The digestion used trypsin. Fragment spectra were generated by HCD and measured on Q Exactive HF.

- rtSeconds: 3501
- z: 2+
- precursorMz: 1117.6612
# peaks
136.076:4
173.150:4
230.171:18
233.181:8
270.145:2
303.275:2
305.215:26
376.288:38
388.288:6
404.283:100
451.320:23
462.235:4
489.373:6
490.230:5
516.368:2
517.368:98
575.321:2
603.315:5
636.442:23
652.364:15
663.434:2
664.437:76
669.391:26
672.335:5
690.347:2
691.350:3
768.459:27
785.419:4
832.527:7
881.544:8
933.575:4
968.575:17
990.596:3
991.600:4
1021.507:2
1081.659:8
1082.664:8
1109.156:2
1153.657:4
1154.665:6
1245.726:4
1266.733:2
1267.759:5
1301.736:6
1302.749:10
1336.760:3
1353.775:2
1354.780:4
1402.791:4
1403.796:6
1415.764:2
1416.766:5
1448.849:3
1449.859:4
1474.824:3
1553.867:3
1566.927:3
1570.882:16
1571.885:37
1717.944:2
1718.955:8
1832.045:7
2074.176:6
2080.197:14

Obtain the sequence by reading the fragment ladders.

The 2+ precursor at m/z 1117.6612 corresponds to a neutral mass of 2233.308 Da.

Reading from the C-terminal end, the y series starts at water plus a proton (19.018):
y1 451.320: +432.302 = K(+304.21)
y? 669.391: +218.071 = a gap that fits A + M(+15.99), or M + S (order open)
y? 768.459: +99.068 = V
y? 881.544: +113.085 = L/I
y? 968.575: +87.031 = S
y? 1081.659: +113.084 = L/I
y? 1301.736: +220.077 = a gap that fits G + Y (order open)
y? 1402.791: +101.055 = T
y? 1570.882: +168.091 = a gap that fits A + P (order open)
y? 1717.944: +147.062 = F
Subtract the last y ion from the whole peptide (MH+): 516.37 = a gap that fits L/I + V, after taking off the terminal +304.21 (order open)

From the N-terminus, the b series, with one proton (1.007) as its origin:
b1 404.283: +403.276 = V with the terminal +304.21
b2 517.368: +113.085 = L/I
b3 664.437: +147.069 = F
b5 832.527: +168.090 = a gap that fits A + P (order open)
b6 933.575: +101.048 = T
b7 990.596: +57.021 = G
b8 1153.657: +163.061 = Y
b9 1266.733: +113.076 = L/I
b10 1353.775: +87.042 = S

Combined: (tmtpro)-VLF{168.090}TGYLSLV{218.071}K(tmtpro). These steps give only the mass of each gap. Any L could be I.

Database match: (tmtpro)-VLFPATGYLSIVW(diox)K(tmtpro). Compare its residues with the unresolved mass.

168.090: PA, 168.090 by calculation
218.071: W(diox), 218.069 by calculation
The peptide's calculated mass is 2233.301 Da.

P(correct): 90%
Marked peaks: imm Y (136.076) | int. PAT (270.145) | cleaved tag (305.215) | a1 (376.288) | b1 (404.283) | y1 (451.320) | a2 (489.373) | int. PATGY (490.230) | b2 (517.368) | int. PATGYL (603.315) | a3 (636.442) | y2-17 (652.364) | b3 (664.437) | y2 (669.391) | y3 (768.459) | b5 (832.527) | y4 (881.544) | b6 (933.575) | y5 (968.575) | b7 (990.596) | b7 isotope (991.600) | y6 (1081.659) | y6 isotope (1082.664) | p-17^2 (1109.156) | b8 (1153.657) | b9 (1266.733) | y8 (1301.736) | b10 (1353.775) | y9 (1402.791) | y9 isotope (1403.796) | b11-18 (1448.849) | b11-18 isotope (1449.859) | y11-17 (1553.867) | y11 (1570.882) | y12 (1717.944)